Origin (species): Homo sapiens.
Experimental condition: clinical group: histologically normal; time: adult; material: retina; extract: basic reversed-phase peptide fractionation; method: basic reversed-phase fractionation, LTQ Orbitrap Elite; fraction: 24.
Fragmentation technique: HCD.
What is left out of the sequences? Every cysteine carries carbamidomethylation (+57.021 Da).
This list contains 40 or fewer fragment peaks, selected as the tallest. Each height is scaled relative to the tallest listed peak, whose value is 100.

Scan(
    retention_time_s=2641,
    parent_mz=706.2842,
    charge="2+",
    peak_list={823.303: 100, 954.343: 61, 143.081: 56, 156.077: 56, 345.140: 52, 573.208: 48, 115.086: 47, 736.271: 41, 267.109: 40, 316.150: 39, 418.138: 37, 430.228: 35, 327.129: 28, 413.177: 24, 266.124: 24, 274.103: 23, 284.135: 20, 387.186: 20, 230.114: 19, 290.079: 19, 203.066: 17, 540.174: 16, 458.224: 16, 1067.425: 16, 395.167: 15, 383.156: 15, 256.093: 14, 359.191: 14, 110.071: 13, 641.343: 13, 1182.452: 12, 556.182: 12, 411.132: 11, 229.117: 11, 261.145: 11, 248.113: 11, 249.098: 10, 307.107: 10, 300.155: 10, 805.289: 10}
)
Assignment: AASDLMSYCEQH, very strong, 99%
Mods: only the fixed ones
Calculated mass: 1410.5544 Da
Precursor error: -0.4 ppm
Explained intensity: 91%
Species: Homo sapiens
Marked peaks:
m/z 110.07: immonium H
m/z 115.09: a2
m/z 143.08: b2
m/z 156.08: y1
m/z 203.07: internal SD
m/z 229.12: internal DL
m/z 230.11: b3
m/z 256.09: internal ASD-H2O
m/z 266.12: y2-H2O
m/z 267.11: y2-NH3
m/z 274.10: internal ASD
m/z 284.14: y2
m/z 290.08: internal CE
m/z 316.15: internal SDL
m/z 327.13: b4-H2O
m/z 345.14: b4
m/z 387.19: internal ASDL
m/z 395.17: y3-H2O
m/z 411.13: internal SYC
m/z 413.18: y3
m/z 418.14: internal CEQ
m/z 430.23: a5
m/z 458.22: b5
m/z 540.17: internal SYCE
m/z 556.18: y4-NH3
m/z 573.21: y4
m/z 736.27: y5
m/z 805.29: y6-H2O
m/z 823.30: y6
m/z 954.34: y7
m/z 1067.43: y8
m/z 1182.45: y9